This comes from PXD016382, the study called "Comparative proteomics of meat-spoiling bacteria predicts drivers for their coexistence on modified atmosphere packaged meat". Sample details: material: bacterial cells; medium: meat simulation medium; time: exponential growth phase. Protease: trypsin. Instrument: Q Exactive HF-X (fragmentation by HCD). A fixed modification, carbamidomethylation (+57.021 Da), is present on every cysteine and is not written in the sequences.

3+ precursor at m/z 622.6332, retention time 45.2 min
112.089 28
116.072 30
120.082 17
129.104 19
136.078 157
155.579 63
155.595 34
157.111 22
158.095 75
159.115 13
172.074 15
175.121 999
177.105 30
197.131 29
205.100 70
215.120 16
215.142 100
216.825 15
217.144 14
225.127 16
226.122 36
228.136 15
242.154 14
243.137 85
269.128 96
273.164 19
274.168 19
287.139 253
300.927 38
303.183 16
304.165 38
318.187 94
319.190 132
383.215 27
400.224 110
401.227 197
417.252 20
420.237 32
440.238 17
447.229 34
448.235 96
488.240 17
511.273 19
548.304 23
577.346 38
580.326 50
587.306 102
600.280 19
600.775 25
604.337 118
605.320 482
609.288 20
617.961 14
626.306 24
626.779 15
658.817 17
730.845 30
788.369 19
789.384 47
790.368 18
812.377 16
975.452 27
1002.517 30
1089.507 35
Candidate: ELYGSVQNWYDAHQR
Confidence: confident
Next best: none
Modified residues: none | Formula: C83H116N24O26 | Calculated monoisotopic mass: 1864.8493 Da | Error: +15.3 ppm | Matched intensity: 42% | Bond coverage: 12 of 14 | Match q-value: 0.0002 | Protein: Isochorismatase (pncA, A0A1D2KRL5) | Position in protein: 80-94 | Measured neutral mass: 1864.878 Da
Assigned peaks: 112.09 = imm. R-NH3; 136.08 = imm. Y; 157.11 = y1-H2O; 158.10 = y1-NH3; 175.12 = y1; 215.14 = a2; 225.13 = b2-H2O; 243.14 = b2; 303.18 = y2; 440.24 = y3; 488.24 = y7(2+); 511.27 = y4; 600.28 = y9-H2O(2+); 600.78 = y9-NH3(2+); 609.29 = y9(2+); 626.31 = y5; 658.82 = y10(2+); 730.85 = y12(2+); 789.38 = y6; 812.38 = y13(2+); 975.45 = y7; 1089.51 = y8